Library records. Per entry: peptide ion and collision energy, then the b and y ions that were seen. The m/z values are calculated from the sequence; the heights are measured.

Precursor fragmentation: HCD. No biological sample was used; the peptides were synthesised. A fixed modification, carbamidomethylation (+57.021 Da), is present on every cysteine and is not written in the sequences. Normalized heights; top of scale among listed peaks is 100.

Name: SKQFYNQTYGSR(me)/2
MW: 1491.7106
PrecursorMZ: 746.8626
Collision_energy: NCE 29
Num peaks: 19
189.135 5 y1
216.134 40 b2
276.167 2 y2
333.188 16 y3
344.193 32 b3
491.261 17 b4
496.251 15 y4
597.299 27 y5
639.299 10 y10(2+)
654.325 11 b5
703.347 14 y11(2+)
725.358 21 y6
768.367 5 b6
839.401 56 y7
896.426 2 b7
1002.464 77 y8
1149.532 100 y9
1160.537 2 b9
1277.591 62 y10

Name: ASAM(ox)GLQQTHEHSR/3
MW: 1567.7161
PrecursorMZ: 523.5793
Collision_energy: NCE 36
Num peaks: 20
159.076 26 b2
175.119 14 y1
230.114 7 b3
262.151 20 y2
333.159 14 y5(2+)
383.683 10 y6(2+)
399.210 43 y3
447.712 7 y7(2+)
511.742 21 y8(2+)
528.253 43 y4
568.284 20 y9(2+)
596.794 100 y10(2+)
665.311 53 y5
670.312 26 y11(2+)
705.831 7 y12(2+)
749.347 6 y13(2+)
766.359 51 y6
894.418 45 y7
1022.476 30 y8
1192.582 8 y10

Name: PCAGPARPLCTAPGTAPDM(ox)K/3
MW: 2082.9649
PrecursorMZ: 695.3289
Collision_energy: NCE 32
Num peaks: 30
147.113 15 y1
258.091 100 b2
294.148 75 y2
329.128 40 b3
355.674 8 b7(2+)
386.149 18 b4
416.697 43 y8(2+)
506.228 67 y4
540.758 12 b10(2+)
577.265 12 y5
591.281 27 b11(2+)
626.800 45 b12(2+)
675.326 2 b13(2+)
678.313 12 y6
703.837 2 b14(2+)
710.340 10 b7
735.334 18 y7
754.361 10 b15(2+)
789.879 10 b16(2+)
832.387 88 y8
849.919 25 y16(2+)
878.429 52 y17(2+)
895.919 10 b18(2+)
903.424 10 y9
913.948 88 y18(2+)
920.477 8 b9
993.963 40 y19(2+)
1004.472 2 y10
1181.555 8 b11
1252.593 35 b12

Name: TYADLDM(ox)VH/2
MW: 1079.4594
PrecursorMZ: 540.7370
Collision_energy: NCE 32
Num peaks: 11
156.077 52 y1
255.145 19 y2
265.118 71 b2
336.155 6 b3
402.181 16 y3
451.182 4 b4
517.208 26 y4
630.292 36 y5
745.319 40 y6
816.356 100 y7
979.419 4 y8